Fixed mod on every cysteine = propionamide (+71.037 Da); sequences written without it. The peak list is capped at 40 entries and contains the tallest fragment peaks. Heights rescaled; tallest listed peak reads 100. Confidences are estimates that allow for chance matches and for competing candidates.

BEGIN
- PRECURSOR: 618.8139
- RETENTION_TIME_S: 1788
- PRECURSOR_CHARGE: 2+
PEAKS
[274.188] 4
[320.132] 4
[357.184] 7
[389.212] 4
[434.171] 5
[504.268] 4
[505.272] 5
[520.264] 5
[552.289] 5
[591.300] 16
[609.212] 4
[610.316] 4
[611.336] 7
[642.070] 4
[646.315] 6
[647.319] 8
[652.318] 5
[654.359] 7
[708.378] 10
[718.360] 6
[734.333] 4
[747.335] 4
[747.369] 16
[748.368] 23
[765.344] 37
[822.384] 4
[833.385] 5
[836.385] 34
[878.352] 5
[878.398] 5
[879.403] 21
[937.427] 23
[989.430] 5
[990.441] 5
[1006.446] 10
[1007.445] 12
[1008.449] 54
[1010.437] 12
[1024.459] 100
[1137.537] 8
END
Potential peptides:
1. VISTACSLEDK 99%
PTMs: only the fixed ones; Formula: C51H89N13O20S; Precursor mass error: +5.2 ppm; Matched intensity: 51%; Backbone bonds with an ion: 7 of 10; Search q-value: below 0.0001; Source protein: Quinone oxidoreductase-like protein 1 (CRYZL1, O95825); Residues: 172-182; Organism: Homo sapiens; Order not shown by the fragments: L8-K11
Annotated peaks: 434.171 = internal-STAC, 504.268 = y4, 591.300 = y5, 646.315 = b6, 747.335 = y6-H2O, 765.344 = y6, 836.385 = y7, 937.427 = y8, 1006.446 = y9-H2O, 1007.445 = y9-NH3, 1024.459 = y9, 1137.537 = y10

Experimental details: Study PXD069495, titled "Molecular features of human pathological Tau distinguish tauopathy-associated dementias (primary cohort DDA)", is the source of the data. Derived from Homo sapiens. Sample details: material: cerebral cortex; clinical group: chronic traumatic encephalopathy; extract: sarkosyl-insoluble fraction. Proteins were digested with trypsin. Source instrument: timsTOF Pro.